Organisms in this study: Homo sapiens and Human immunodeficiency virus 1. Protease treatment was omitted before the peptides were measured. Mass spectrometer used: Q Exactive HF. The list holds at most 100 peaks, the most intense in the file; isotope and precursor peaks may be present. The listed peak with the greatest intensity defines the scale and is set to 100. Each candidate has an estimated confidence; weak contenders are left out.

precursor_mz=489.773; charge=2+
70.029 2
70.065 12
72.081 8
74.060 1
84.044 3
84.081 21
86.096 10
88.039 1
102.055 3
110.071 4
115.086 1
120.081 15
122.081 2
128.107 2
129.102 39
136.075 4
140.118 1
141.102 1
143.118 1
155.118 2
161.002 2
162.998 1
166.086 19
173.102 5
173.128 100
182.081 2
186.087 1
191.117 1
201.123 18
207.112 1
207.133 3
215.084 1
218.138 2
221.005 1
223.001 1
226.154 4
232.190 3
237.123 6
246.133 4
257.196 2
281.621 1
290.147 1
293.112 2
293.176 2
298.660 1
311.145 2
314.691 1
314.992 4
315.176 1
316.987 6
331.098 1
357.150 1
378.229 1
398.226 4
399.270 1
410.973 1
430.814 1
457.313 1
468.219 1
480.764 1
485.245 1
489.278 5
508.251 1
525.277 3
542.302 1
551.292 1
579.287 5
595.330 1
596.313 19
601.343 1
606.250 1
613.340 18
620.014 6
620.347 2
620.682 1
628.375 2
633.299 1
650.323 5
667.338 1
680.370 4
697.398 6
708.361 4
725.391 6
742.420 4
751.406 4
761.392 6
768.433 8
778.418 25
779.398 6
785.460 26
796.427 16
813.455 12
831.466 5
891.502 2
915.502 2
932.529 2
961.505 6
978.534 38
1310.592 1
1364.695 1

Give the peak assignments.
166.086 y1 +F | 237.123 y2 +A | 650.323 y6 | 778.418 y7 +K | 891.502 y8 +I | 201.123 b2 +SI | 457.313 b4 +KK | 628.375 b6 +GN | 314.691 b6^2 | 742.420 b7 +N | 813.455 b8 +A | 633.299 y6-NH3 | 761.392 y7-NH3 | 725.391 b7-NH3 | 796.427 b8-NH3 | 398.226 b8-H2O^2 | 173.128 a2 | 785.460 a8 | 480.764 prec-H2O^2 | 978.534 prec | 186.087 internal NA | 257.196 internal KK | 357.150 internal GNNA | 84.081 imm. K-NH3 | 86.096 imm. L/I | 120.081 imm. F

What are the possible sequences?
{"SIKKGNNAF": 0.99}

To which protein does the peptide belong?
Interferon regulatory factor 2 (IRF2, P14316, Homo sapiens), residues 98 to 106.

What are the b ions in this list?
b2, b4, b6, b7 and b8.